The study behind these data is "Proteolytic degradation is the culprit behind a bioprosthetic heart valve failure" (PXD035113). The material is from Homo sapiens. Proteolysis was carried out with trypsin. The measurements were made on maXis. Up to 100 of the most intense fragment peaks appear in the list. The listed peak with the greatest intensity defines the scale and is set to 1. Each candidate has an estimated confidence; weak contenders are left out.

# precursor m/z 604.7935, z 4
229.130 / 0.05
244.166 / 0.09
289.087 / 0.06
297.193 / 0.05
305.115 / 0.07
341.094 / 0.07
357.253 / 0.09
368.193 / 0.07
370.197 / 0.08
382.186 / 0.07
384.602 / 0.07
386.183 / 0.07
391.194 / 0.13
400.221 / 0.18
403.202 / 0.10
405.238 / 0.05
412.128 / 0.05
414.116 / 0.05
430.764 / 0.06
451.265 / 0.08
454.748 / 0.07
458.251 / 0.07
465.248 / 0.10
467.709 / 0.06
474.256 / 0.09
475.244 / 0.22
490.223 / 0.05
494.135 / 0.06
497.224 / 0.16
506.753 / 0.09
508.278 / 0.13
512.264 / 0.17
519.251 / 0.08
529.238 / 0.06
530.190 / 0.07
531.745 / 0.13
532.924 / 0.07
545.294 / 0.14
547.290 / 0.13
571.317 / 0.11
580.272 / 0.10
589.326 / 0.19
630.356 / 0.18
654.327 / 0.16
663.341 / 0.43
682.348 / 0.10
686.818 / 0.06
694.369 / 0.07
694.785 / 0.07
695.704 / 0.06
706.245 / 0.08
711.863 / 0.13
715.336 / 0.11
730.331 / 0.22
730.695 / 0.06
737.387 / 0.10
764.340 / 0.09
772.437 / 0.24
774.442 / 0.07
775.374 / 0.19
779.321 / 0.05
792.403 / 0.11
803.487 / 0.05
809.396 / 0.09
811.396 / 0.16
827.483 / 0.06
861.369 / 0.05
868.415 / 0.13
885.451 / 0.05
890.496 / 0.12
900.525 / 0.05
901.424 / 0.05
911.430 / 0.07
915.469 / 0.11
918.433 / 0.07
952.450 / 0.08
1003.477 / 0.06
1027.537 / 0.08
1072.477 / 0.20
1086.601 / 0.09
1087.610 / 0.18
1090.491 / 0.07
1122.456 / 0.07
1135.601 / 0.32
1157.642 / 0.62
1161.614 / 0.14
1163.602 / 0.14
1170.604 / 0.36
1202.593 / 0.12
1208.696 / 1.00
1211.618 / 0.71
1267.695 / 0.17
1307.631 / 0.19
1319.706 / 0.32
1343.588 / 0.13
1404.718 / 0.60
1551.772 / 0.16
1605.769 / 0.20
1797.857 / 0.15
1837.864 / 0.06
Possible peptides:
- YKAAFTEC[Carbamidomethyl]C[Carbamidomethyl]QAADKAAC[Carbamidomethyl]LLPK, 99%
Modified residues: carbamidomethylation on C8, carbamidomethylation on C9 and carbamidomethylation on C17 | Elemental formula: C104H166N28O32S3 | Theoretical neutral mass: 2415.1385 Da | Error: +2.6 ppm | Matched intensity: 16% | Bonds covered: 11 of 20 | Measured neutral mass: 2415.145 Da | Stretches of unproven order: Y1-F5, C8-Q10, C17-L18, P20-K21
Peak identities: [(244.17, "y2+"), (357.25, "y3+"), (630.36, "y5+"), (772.44, "y7+"), (900.53, "y8+"), (508.28, "y9++"), (1086.60, "y10+"), (1157.64, "y11+"), (1605.77, "y14+"), (918.43, "y16++"), (682.35, "b6+"), (811.40, "b7+"), (1267.70, "y12-H2O+")]